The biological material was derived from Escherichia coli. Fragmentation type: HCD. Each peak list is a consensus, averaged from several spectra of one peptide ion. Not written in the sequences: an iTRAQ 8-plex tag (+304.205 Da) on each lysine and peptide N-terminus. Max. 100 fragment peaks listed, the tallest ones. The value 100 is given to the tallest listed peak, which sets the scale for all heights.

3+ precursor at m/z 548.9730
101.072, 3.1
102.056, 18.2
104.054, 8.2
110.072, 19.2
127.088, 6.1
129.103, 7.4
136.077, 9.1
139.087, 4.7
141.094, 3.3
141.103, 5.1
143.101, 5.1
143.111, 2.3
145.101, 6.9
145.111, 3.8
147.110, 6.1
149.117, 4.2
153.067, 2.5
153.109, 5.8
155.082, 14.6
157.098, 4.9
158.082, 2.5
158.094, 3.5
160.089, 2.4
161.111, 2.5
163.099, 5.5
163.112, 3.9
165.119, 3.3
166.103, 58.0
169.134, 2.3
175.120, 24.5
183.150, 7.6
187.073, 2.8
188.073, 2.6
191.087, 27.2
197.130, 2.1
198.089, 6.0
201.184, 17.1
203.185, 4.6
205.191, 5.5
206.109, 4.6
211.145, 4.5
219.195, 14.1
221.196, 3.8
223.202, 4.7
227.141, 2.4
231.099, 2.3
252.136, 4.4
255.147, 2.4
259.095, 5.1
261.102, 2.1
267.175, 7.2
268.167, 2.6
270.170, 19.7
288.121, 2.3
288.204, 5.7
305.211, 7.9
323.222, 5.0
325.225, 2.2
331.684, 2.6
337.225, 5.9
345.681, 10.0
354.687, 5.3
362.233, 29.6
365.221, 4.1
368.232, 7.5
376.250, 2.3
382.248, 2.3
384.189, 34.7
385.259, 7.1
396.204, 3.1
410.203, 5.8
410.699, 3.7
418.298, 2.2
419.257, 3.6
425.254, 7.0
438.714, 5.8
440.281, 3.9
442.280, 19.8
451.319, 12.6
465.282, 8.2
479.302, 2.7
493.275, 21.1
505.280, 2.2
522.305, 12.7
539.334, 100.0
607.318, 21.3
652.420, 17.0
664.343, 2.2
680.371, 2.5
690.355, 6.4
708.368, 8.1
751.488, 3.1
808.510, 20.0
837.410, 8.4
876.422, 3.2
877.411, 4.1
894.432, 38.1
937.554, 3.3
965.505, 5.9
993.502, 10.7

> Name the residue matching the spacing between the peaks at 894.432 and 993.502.
A residue mass of 99.068, that of valine (V), matches the observed gap of 99.070.

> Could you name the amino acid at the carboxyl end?
Arginine [R].

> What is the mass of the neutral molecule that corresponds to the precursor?
1643.897 Da, obtained as 3 × (m/z − 1.00728).

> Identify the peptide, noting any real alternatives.
GMNTEGVLPGPLR
Reliability: 99%

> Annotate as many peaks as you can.
102.056: imm. E
104.054: imm. M
127.088: PG-CO internal
129.103: GV-CO internal
155.082: PG internal
157.098: GV internal
158.094: y1-NH3
175.120: y1
183.150: LP-CO internal
187.073: EG internal
211.145: LP internal
231.099: TE internal
252.136: PGP internal
268.167: LPG internal
270.170: y5(2+)
288.121: TEG internal
288.204: y2
305.211: intact tag
362.233: b1
365.221: LPGP internal
368.232: y3-NH3
376.250: y7(2+)
385.259: y3
425.254: y4-NH3
442.280: y4
465.282: a2
493.275: b2
522.305: y5-NH3
539.334: y5
607.318: b3
652.420: y6
680.371: a4
690.355: b4-H2O
708.368: b4
751.488: y7
808.510: y8
837.410: b5
876.422: b6-H2O
877.411: b6-NH3
894.432: b6
937.554: y9
965.505: a7
993.502: b7

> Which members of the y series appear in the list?
y1, y2, y3, y4, y5, y6, y7, y8 and y9.

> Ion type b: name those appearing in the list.
b1, b2, b3, b4, b5, b6 and b7.

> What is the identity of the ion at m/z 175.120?
At m/z 175.120 the ion is y1, which denotes the last residue (R), charge 1+.

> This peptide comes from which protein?
L-serine dehydratase 1 (sdaA, P16095), residues 223 to 235.